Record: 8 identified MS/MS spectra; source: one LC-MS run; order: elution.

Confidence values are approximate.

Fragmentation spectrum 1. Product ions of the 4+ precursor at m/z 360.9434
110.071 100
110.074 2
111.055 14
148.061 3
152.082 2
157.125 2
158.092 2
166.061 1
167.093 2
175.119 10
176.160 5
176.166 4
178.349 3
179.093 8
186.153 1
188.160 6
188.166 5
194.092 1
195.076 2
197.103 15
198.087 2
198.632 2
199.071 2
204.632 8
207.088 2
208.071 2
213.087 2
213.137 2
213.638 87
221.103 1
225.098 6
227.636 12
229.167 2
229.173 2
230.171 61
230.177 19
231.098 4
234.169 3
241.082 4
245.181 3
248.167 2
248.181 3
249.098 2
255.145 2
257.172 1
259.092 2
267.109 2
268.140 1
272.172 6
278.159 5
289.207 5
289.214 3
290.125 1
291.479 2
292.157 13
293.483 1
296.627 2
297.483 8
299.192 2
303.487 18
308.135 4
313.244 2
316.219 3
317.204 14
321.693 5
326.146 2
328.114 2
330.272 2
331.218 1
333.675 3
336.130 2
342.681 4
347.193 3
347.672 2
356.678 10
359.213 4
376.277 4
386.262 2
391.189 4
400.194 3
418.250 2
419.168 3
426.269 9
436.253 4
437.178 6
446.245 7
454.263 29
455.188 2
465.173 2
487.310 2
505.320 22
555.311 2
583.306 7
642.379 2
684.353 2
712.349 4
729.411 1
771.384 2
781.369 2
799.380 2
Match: [TMT6plex]-SHEESHK[TMT6plex]E
Est. probability: 0.99
Bond coverage: 7 of 7; Protein: Protein S100-A8 (S100A8, P05109)
Labelled peaks:
y1 148.061
y2 505.320
y3 642.379
y3^2+ 321.693
y4 729.411
b1 317.204
b2 454.263
b2^2+ 227.636
b3 583.306
b3^2+ 292.157
b4 712.349
b4^2+ 356.678
b5 799.380
b5^2+ 400.194
y2-H2O 487.310
b2-H2O 436.253
b4-H2O^2+ 347.672
b5-H2O 781.369
b5-H2O^2+ 391.189
a1 289.207
a2 426.269
a3 555.311
a4 684.353
a5 771.384
immonium H 110.071
cleaved tag 230.171

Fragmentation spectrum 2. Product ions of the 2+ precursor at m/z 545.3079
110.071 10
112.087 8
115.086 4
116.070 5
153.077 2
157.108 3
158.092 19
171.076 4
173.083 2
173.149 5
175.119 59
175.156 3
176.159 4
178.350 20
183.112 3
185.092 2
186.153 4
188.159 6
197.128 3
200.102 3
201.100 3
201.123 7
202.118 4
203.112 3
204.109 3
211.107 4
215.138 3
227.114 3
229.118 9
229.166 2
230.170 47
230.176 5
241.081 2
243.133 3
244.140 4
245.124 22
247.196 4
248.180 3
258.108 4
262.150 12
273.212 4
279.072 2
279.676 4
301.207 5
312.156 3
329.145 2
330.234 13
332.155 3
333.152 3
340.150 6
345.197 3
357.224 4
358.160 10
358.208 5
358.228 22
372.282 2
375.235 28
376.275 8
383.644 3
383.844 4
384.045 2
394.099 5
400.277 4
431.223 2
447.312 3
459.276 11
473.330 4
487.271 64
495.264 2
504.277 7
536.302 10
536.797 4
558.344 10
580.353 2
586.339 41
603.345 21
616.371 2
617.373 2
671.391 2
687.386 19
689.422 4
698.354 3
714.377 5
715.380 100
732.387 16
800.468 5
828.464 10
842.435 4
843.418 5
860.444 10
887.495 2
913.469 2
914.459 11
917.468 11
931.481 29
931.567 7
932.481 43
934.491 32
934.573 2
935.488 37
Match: [TMT6plex]-QEVEISR
Est. probability: 0.99
Bond coverage: 6 of 6; Protein: Ubiquitin carboxyl-terminal hydrolase 10 (USP10, Q14694)
Labelled peaks:
y1 175.119
y2 262.150
y3 375.235
y4 504.277
y5 603.345
y6 732.387
b1 358.228
b2 487.271
b3 586.339
b4 715.380
b5 828.464
y1-H2O 157.108
y1-NH3 158.092
y2-H2O 244.140
y2-NH3 245.124
y3-H2O 357.224
y3-NH3 358.208
y6-H2O 714.377
b4-NH3 698.354
a1 330.234
a2 459.276
a3 558.344
a4 687.386
a5 800.468
parent-H2O^2+ 536.302
parent-NH3^2+ 536.797
internal IS-H2O 183.112
internal IS 201.123
internal EV-H2O 211.107
internal EI-CO 215.138
internal EV 229.118
internal EI 243.133
internal EVE-H2O 340.150
internal EVE 358.160
immonium R-NH3 112.087
cleaved tag 230.170

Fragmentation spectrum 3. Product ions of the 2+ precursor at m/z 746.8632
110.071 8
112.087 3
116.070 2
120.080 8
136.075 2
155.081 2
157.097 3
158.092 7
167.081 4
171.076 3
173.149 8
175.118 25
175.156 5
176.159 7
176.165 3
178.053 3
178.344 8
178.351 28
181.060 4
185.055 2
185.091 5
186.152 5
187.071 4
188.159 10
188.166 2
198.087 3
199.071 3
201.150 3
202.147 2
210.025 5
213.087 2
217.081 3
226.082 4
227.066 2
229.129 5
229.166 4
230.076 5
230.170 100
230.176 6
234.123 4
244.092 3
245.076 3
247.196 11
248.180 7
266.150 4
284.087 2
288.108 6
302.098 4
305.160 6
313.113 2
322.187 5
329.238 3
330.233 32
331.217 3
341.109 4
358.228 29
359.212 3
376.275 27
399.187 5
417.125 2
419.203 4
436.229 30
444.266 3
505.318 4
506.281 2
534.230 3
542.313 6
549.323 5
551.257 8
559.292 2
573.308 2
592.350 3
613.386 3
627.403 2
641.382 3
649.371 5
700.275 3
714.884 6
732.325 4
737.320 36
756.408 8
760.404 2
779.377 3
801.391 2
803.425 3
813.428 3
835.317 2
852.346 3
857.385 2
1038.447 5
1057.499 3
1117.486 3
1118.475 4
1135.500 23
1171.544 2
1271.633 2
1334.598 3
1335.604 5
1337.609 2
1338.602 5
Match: [TMT6plex]-QPSVDGEDNFR
Est. probability: 0.99
Bond coverage: 10 of 10
Labelled peaks:
y1 175.118
y2 322.187
y3 436.229
y4 551.257
y6 737.320
y7 852.346
y9 1038.447
y10 1135.500
b1 358.228
b3 542.313
b4 641.382
b5 756.408
b6 813.428
b8 1057.499
b9 1171.544
y1-NH3 158.092
y2-NH3 305.160
y3-NH3 419.203
y4-NH3 534.230
y7-NH3 835.317
y10-H2O 1117.486
y10-NH3 1118.475
a1 330.233
a4 613.386
internal DGE-H2O 284.087
internal DGE 302.098
internal PSVD 399.187
internal DGED 417.125
immonium R-NH3 112.087
immonium F 120.080
cleaved tag 230.170

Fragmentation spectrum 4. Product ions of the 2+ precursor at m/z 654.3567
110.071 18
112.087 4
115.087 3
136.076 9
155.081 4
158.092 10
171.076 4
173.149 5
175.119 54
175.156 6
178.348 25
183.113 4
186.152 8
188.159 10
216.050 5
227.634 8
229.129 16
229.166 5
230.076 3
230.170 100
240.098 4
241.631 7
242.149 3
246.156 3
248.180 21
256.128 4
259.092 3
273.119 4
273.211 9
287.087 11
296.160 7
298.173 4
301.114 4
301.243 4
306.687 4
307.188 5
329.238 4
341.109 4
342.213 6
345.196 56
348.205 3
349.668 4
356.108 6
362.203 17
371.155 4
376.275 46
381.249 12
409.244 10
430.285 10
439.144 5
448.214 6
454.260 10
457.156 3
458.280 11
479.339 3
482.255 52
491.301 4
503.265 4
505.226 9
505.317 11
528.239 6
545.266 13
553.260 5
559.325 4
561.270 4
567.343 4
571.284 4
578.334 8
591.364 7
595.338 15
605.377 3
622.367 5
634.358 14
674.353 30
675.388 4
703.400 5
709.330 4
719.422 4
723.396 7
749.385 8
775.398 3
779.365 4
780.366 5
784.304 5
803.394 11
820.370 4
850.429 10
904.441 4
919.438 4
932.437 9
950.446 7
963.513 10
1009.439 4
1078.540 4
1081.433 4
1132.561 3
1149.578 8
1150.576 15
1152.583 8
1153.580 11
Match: [TMT6plex]-DLTDEEK[TMT6plex]
Est. probability: 0.98
Bond coverage: 6 of 6
Labelled peaks:
y1 376.275
y2 505.317
y3 634.358
y4 749.385
y5 850.429
y6 963.513
y6^2+ 482.255
b1 345.196
b2 458.280
b3 559.325
b4 674.353
b5 803.394
b6 932.437
a2 430.285
a5 775.398
a6 904.441
cleaved tag 230.170

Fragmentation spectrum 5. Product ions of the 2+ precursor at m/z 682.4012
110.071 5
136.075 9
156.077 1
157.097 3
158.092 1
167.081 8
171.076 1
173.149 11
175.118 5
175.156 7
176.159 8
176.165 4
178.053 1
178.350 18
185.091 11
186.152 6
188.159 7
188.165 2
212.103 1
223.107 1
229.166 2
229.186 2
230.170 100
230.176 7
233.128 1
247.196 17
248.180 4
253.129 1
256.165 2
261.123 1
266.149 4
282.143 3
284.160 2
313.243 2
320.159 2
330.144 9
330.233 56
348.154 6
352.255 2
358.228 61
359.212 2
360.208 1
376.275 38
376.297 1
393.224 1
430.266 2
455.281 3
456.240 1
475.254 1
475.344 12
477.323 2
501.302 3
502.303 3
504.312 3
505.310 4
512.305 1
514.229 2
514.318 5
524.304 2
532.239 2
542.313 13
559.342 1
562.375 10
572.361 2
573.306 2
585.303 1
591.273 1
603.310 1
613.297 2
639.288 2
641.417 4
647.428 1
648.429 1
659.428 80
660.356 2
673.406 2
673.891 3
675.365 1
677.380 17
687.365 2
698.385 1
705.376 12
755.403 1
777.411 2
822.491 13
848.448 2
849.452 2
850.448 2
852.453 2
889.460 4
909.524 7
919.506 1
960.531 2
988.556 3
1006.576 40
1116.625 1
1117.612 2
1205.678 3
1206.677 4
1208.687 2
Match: [TMT6plex]-QPSYPSVK[TMT6plex]
Est. probability: 0.99
Bond coverage: 7 of 7; Protein: MKI67 FHA domain-interacting nucleolar phosphoprotein (NIFK, Q9BYG3)
Labelled peaks:
y1 376.275
y2 475.344
y3 562.375
y4 659.428
y5 822.491
y6 909.524
y7 1006.576
b1 358.228
b2 455.281
b3 542.313
b4 705.376
b6 889.460
y4-H2O 641.417
y7-H2O 988.556
b3-H2O 524.304
b4-H2O 687.365
a1 330.233
a3 514.318
a4 677.380
parent-NH3^2+ 673.891
internal PS-CO 157.097
internal PS-H2O 167.081
internal PS 185.091
internal YP-CO 233.128
internal YP 261.123
internal PSV-H2O 266.149
internal PSV 284.160
internal PSY-H2O 330.144
internal PSY 348.154
internal PSYPS 532.239
immonium Y 136.075
cleaved tag 230.170

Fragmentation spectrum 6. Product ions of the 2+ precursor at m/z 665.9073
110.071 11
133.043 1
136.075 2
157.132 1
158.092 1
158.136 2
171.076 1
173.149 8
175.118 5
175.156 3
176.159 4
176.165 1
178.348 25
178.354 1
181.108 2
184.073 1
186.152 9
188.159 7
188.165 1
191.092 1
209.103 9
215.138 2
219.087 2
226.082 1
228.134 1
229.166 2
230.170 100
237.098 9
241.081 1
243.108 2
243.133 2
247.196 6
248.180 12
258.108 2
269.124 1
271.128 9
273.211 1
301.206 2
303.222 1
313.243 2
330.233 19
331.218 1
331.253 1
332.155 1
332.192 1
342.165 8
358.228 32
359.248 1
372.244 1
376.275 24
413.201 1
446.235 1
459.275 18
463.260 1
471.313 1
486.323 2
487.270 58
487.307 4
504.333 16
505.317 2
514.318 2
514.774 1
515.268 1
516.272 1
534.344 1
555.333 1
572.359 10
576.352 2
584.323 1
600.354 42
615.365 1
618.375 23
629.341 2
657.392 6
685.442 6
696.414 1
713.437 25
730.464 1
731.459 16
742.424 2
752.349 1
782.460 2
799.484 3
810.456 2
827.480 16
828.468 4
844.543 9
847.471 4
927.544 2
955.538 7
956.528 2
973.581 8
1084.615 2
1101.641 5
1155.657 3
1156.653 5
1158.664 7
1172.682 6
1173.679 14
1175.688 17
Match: [TMT6plex]-QELLNQK[TMT6plex]
Est. probability: 0.99
Bond coverage: 6 of 6; Protein: Intersectin-2 (ITSN2, Q9NZM3)
Labelled peaks:
y1 376.275
y2 504.333
y3 618.375
y4 731.459
y5 844.543
y6 973.581
b1 358.228
b2 487.270
b3 600.354
b4 713.437
b5 827.480
b6 955.538
y1-NH3 359.248
y2-H2O 486.323
b4-NH3 696.414
b5-NH3 810.456
a1 330.233
a2 459.275
a3 572.359
a4 685.442
a5 799.484
a6 927.544
parent-NH3^2+ 657.392
internal EL-CO 215.138
internal LN 228.134
internal NQ 243.108
internal EL 243.133
cleaved tag 230.170

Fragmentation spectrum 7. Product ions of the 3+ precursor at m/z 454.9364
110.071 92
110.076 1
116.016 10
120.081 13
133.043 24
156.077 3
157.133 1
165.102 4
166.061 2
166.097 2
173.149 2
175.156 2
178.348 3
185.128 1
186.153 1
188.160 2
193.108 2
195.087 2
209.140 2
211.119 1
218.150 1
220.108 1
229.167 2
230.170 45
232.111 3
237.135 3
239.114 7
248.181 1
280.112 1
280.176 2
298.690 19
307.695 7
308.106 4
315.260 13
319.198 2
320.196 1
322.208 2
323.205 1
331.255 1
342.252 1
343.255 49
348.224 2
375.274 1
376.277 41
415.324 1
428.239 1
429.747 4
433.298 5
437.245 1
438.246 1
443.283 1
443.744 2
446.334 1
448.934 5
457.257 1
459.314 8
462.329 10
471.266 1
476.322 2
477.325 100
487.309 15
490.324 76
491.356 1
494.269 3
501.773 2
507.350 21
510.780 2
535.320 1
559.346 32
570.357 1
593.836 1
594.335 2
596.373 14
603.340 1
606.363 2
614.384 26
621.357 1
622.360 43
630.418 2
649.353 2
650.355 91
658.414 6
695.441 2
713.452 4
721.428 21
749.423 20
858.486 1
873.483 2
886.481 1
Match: [TMT6plex]-LFC[Carbamidomethyl]VHTK[TMT6plex]
Est. probability: 0.99
Bond coverage: 6 of 6
Labelled peaks:
y1 376.277
y2 477.325
y3 614.384
y3^2+ 307.695
y4 713.452
y5 873.483
y5^2+ 437.245
y6^2+ 510.780
b1 343.255
b2 490.324
b3 650.355
b4 749.423
b5 886.481
b5^2+ 443.744
b6^2+ 494.269
y2-H2O 459.314
y3-H2O 596.373
y3-H2O^2+ 298.690
y4-H2O 695.441
y4-H2O^2+ 348.224
y5-H2O^2+ 428.239
y6-H2O^2+ 501.773
a1 315.260
a2 462.329
a3 622.360
a4 721.428
a5 858.486
parent-H2O^3+ 448.934
internal VH-CO 209.140
internal HT-CO 211.119
internal VH 237.135
internal HT 239.114
internal FC[Carbamidomethyl]-CO 280.112
internal FC[Carbamidomethyl] 308.106
immonium H 110.071
immonium F 120.081
immonium C(cam) 133.043
cleaved tag 230.170

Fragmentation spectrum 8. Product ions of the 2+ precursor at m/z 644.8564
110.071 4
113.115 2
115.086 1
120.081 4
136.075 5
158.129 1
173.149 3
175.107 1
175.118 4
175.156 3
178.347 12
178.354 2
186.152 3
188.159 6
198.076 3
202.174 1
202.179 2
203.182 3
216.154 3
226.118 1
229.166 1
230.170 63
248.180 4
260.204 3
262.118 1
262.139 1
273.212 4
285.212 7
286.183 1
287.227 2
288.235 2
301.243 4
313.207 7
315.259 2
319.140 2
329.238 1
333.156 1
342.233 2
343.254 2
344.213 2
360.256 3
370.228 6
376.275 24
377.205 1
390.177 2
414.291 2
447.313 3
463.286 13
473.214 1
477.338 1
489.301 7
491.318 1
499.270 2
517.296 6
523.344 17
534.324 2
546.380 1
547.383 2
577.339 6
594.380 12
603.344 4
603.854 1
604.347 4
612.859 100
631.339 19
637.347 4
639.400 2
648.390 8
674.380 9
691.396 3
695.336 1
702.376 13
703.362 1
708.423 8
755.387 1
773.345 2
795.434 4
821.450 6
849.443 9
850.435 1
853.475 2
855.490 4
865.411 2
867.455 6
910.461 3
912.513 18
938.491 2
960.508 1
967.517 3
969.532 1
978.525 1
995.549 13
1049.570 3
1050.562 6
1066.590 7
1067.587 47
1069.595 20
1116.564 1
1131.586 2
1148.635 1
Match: [TMT6plex]-M[Oxidation]GFNAFK[TMT6plex]
Est. probability: 0.90
Bond coverage: 6 of 6; Protein: Grancalcin (GCA, P28676)
Labelled peaks:
y1 376.275
y2 523.344
y3 594.380
y4 708.423
y5 855.490
y6 912.513
b1 377.205
b4 695.336
y4-NH3 691.396
b2-CH4SO 370.228
b3-CH4SO 517.296
b4-CH4SO 631.339
b5-CH4SO 702.376
b6-CH4SO 849.443
parent-CH4SO^2+ 612.859
immonium F 120.081
cleaved tag 230.170

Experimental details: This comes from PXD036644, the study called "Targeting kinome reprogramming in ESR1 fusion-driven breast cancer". The study's record names Homo sapiens and Mus musculus. Cryo-pulverized tumors lysed in 8M urea, LysC/trypsin digested, TMT11 labelled, high-pH RP fractionated (96 to 25 fractions); Fe-NTA phosphopeptide enrichment; Easy-nLC 1200 with Orbitrap Fusion Lumos, HCD. Sample details: material: patient-derived xenograft tumor; clinical group: ER-positive breast cancer; fraction: 05. Proteolysis was carried out with trypsin. Fragmentation was done with HCD.